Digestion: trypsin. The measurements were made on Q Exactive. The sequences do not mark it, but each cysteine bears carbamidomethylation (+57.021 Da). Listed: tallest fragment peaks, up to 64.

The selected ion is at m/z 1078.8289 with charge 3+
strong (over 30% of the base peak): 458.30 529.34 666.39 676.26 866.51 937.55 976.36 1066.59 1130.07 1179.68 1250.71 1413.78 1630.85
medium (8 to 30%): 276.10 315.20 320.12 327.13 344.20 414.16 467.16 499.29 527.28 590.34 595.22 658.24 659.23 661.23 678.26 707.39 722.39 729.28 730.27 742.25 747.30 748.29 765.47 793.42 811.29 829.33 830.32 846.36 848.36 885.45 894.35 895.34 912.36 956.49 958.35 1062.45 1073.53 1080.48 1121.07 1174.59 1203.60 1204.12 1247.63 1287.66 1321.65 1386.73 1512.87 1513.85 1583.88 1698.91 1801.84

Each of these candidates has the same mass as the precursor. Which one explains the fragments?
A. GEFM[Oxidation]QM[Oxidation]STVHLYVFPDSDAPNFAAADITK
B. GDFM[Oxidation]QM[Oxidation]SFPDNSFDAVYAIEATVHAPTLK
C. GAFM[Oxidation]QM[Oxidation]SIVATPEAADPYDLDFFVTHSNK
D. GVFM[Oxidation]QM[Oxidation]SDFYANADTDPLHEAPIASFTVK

B fits best.

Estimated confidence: confident
Ions assigned:
  276.10 int(M[Oxidation]Q)
  320.12 b3
  327.13 int(PDN)
  414.16 int(PDNS)
  458.30 y4
  467.16 b4
  529.34 y5
  590.34 y11++
  595.22 b5
  666.39 y6
  676.26 int(PDNSFD)
  678.26 b6-CH4SO
  707.39 y13++
  742.25 b6
  765.47 y7
  866.51 y8
  912.36 b8-CH4SO
  937.55 y9
  958.35 b8-H2O
  976.36 b8
  1066.59 y10
  1121.07 y21-H2O++
  1130.07 y21++
  1179.68 y11
  1203.60 y22++
  1250.71 y12
  1413.78 y13
  1512.87 y14
  1583.88 y15
  1698.91 y16